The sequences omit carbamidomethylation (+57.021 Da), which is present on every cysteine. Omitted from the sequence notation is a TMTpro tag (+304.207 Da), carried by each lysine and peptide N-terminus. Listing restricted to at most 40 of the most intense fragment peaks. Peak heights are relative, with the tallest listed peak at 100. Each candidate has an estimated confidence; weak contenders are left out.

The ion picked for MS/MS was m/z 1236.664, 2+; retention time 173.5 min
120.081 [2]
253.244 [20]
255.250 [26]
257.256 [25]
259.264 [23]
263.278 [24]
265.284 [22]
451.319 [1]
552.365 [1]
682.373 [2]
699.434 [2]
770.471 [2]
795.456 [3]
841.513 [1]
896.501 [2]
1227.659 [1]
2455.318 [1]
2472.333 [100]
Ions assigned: y1 +K 451.319, y2 +T 552.365, y3 +F 699.434, y4 +A 770.471, y5 +A 841.513, b3 +TEF 682.373, b4 +L 795.456, b5 +T 896.501, prec-H2O++ 1227.659, prec 2472.333, imm. F 120.081
Top candidate: TEFLTFMNTELAAFTK - highly likely
Chemical formula: C102[13C]14H180N20[15N]4O32S; Matched intensity: 45%; Bonds covered: 8 of 15

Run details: Species: Cricetulus griseus. The sample: run type: fraction series; strain: CHO-K1 GS; material: cells; extract: tryptic peptides, high pH reversed-phase fraction; fraction: fraction 4. enzyme=trypsin. MS/MS acquired on timsTOF Pro.